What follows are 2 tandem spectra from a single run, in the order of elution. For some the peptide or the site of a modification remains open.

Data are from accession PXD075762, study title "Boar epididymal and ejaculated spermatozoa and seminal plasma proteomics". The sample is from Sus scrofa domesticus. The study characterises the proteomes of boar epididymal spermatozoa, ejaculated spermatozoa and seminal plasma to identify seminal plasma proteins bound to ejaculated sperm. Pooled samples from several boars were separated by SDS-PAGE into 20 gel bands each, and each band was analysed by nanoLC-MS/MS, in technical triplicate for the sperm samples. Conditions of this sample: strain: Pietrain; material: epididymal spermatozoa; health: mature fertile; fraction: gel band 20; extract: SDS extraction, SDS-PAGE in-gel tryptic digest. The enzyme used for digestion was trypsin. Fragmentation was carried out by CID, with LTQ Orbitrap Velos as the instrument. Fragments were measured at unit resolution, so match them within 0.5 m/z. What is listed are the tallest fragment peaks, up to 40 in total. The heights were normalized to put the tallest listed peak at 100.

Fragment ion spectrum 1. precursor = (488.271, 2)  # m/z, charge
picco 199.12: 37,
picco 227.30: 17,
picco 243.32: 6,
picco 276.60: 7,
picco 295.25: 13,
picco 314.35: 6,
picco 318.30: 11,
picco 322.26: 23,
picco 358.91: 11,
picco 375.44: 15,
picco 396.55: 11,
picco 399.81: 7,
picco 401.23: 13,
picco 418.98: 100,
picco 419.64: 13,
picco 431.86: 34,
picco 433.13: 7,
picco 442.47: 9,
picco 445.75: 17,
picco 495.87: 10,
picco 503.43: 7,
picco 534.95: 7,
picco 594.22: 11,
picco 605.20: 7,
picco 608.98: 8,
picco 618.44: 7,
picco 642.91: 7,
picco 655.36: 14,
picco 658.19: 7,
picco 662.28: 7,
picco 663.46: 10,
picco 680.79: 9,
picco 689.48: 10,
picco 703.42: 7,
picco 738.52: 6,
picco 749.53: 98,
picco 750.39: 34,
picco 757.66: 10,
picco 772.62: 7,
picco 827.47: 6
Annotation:
y3 +VEK	375.44
y6 +DAT	662.28
y7 +S	749.53
y8^2 +L	431.86
b2 +LL	227.30
b3 +S	314.35
a2	199.12
y7+i	750.39
Call: LLSDATVEK
Probability: 40%
Close rivals: IISQC[Carbamidomethyl]LNK [25%]
More than one peptide fits the precursor and some of the fragments.

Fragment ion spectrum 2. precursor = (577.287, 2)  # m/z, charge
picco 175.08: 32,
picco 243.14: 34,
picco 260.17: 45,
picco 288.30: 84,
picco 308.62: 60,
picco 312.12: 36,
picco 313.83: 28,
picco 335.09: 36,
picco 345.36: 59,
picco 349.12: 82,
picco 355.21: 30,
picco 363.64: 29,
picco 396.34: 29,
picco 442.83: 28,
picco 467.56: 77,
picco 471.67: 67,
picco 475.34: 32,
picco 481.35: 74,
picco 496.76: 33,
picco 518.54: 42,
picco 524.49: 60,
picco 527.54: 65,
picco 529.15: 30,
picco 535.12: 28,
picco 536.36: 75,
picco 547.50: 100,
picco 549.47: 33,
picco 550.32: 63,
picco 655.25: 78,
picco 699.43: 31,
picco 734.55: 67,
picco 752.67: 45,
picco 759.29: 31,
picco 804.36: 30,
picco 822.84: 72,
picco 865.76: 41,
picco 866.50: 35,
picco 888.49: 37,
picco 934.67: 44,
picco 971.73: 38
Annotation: -
Call: not identified